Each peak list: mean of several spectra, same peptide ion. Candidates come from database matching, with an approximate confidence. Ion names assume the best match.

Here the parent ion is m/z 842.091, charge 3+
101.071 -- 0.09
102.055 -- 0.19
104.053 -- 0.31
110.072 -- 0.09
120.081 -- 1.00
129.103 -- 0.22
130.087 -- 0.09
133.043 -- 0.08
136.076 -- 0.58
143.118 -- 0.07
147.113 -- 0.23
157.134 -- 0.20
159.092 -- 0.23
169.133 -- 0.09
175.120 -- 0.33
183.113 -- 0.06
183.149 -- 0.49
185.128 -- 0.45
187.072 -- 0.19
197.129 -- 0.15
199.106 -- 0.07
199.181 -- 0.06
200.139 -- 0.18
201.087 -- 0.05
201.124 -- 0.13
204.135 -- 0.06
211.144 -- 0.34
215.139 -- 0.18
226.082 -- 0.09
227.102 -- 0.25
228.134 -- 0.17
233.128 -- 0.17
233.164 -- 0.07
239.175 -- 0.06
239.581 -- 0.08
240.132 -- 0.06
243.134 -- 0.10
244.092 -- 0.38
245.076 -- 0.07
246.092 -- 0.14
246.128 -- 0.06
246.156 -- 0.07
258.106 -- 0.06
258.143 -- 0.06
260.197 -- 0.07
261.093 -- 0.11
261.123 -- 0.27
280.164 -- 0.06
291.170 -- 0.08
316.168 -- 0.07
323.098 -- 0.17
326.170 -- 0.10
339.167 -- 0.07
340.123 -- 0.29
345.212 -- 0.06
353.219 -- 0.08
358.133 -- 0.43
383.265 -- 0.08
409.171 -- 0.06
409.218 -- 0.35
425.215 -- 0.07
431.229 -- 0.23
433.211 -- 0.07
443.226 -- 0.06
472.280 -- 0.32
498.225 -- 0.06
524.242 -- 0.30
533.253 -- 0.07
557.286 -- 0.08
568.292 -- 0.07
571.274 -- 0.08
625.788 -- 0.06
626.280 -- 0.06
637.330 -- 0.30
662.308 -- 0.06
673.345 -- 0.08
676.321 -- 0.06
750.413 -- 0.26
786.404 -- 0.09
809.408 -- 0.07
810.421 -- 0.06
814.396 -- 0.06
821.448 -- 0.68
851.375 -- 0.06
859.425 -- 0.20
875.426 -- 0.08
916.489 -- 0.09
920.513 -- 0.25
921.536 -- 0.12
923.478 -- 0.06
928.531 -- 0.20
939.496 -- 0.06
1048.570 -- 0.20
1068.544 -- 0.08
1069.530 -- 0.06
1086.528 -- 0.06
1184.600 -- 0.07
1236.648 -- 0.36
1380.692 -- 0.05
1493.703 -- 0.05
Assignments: 101.071 -> Imm-Q | 102.055 -> a1 | 104.053 -> Imm-M | 133.043 -> Imm-C(cam) | 136.076 -> Imm-Y | 175.120 -> y1 | 226.082 -> b2-H2O | 244.092 -> b2 | 246.156 -> y2 | 326.170 -> int(N[+0.9840]IP) | 409.218 -> y3 | 431.229 -> int(PYLG) | 524.242 -> y4 | 637.330 -> y5 | 750.413 -> y6 | 821.448 -> y7 | 920.513 -> y8 | 1048.570 -> y9 | 1236.648 -> y11
Possible identities:
1. ENN[+0.9840]IPYLGIC[+57.0215]LGMQVALIDYAR [0.80]
2. EN[+0.9840]NIPYLGIC[+57.0215]LGMQVALIDYAR [0.15]
Positional isomers that this scan does not fully resolve.
From protein: CTP synthase (pyrG, P0A7E5)
Position in protein: 370-391
Taxon: Escherichia coli

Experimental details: This sample is of Escherichia coli origin. How were the ions fragmented? By HCD.